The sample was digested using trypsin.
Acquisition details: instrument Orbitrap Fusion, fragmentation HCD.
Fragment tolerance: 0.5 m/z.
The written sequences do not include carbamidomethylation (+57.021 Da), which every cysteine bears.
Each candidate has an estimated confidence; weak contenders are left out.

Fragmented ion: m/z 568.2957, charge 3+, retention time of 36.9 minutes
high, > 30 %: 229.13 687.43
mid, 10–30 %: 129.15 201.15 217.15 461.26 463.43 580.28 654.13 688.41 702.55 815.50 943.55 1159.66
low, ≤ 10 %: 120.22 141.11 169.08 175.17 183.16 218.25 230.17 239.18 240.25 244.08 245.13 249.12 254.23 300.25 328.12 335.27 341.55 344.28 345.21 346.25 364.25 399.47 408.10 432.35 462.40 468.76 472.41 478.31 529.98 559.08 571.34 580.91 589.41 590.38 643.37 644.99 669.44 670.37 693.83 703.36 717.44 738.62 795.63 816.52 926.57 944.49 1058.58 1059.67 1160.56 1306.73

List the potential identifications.
LDAPFTDQKPGTSGLR (very high, 99%)

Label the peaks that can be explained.
175.17 y1 +R, 432.35 y4 +SGL, 590.38 y6 +GT, 687.43 y7 +P, 344.28 y7++, 815.50 y8 +K, 943.55 y9 +Q, 472.41 y9++, 1058.58 y10 +D, 529.98 y10++, 1159.66 y11 +T, 580.28 y11++, 1306.73 y12 +F, 654.13 y12++, 702.55 y13++ +P, 795.63 y15++ +DA, 229.13 b2 +LD, 300.25 b3 +A, 669.44 y7-H2O, 670.37 y7-NH3, 926.57 y9-NH3, 463.43 y9-H2O++, 571.34 y11-H2O++, 201.15 a2, 120.22 Imm-F, 688.41 y7 isotope, 816.52 y8 isotope, 944.49 y9 isotope, 1059.67 y10 isotope, 1160.56 y11 isotope

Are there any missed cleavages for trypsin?
None were missed.